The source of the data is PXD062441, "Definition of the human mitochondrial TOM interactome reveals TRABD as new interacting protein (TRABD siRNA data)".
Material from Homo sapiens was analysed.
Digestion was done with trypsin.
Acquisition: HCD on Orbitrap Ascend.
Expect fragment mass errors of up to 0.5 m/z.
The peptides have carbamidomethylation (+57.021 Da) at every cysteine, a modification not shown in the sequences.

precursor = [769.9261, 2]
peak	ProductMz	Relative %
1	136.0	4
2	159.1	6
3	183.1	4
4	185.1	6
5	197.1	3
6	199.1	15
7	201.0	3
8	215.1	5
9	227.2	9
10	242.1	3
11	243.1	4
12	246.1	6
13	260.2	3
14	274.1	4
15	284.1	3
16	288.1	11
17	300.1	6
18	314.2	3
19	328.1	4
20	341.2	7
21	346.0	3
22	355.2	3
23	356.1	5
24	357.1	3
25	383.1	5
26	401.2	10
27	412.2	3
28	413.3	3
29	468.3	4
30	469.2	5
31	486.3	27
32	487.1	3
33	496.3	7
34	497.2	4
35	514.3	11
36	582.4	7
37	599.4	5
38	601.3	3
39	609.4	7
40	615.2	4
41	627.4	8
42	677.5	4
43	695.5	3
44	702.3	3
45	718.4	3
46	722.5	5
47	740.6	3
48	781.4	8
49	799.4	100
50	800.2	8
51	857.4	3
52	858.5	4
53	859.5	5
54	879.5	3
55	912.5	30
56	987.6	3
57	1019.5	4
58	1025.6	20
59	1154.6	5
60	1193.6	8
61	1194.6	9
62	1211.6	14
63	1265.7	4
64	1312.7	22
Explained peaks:
| m/z | ion |
|---|---|
| 185.1 | y1 |
| 199.1 | a2 |
| 227.2 | b2 |
| 328.1 | b3 |
| 412.2 | y3-NH3 |
| 468.3 | y4-H2O |
| 469.2 | y4-NH3 |
| 486.3 | y4 |
| 487.1 | y4 M+1 |
| 496.3 | b5-H2O |
| 514.3 | b5 |
| 599.4 | a6 |
| 601.3 | y5 |
| 609.4 | b6-H2O |
| 627.4 | b6 |
| 702.3 | y6 |
| 722.5 | b7-H2O |
| 740.6 | b7 |
| 781.4 | y7-H2O |
| 799.4 | y7 |
| 912.5 | y8 |
| 1025.6 | y9 |
| 1154.6 | y10 |
| 1193.6 | y11-H2O |
| 1194.6 | y11-NH3 |
| 1211.6 | y11 |
| 1312.7 | y12 |
Possible identities:
1. LLTGELLPTDGMIR[+10.0083]: 99%
Modified residues: a heavy SILAC label on R14 | Calculated mass: 1537.8413 Da | Precursor error: -2.4 ppm | Intensity explained: 68% | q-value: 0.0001 | Measured neutral mass: 1537.838 Da